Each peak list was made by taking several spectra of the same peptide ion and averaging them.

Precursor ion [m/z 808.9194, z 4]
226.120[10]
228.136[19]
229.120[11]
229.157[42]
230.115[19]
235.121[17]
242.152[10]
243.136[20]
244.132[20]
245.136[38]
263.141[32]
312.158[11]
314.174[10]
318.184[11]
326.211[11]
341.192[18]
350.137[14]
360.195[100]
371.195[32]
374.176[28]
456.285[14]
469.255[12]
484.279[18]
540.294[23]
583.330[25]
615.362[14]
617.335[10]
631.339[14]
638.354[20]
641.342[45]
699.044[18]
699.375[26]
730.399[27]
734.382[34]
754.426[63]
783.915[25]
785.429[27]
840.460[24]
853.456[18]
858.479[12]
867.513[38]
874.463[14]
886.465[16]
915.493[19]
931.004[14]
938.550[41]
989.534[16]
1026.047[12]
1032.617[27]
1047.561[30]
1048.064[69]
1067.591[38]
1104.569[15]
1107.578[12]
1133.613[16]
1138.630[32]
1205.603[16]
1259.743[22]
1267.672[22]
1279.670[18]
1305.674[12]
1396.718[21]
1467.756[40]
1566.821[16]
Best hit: AEIGIFVGTMYGNSLLVAEEAEAILTAQGHK
Match probability: 0.99
Calculated mass: 3231.6486 Da
Explained intensity: 41%
Bonds covered: 19 of 30
Protein match: Flavodoxin YqcA (yqcA, P65367)
Stretches of unproven order: A1-I3, F6-M10, G12-L15, G29-K31
Ions assigned: int(EI) = 243.14, b3 = 314.17, int(GIF) = 318.18, y3 = 341.19, b4 = 371.20, a5 = 456.29, y4 = 469.26, b5 = 484.28, y5 = 540.29, y6 = 641.34, y14++ = 734.38, y7 = 754.43, y15++ = 783.92, y16++ = 840.46, y8 = 867.51, y9 = 938.55, y20++ = 1026.05, y10 = 1067.59, y21++ = 1107.58, y11 = 1138.63, y12 = 1267.67, y13 = 1396.72, y14 = 1467.76, y15 = 1566.82

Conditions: The sample was prepared from Escherichia coli. Peptides were fragmented with HCD.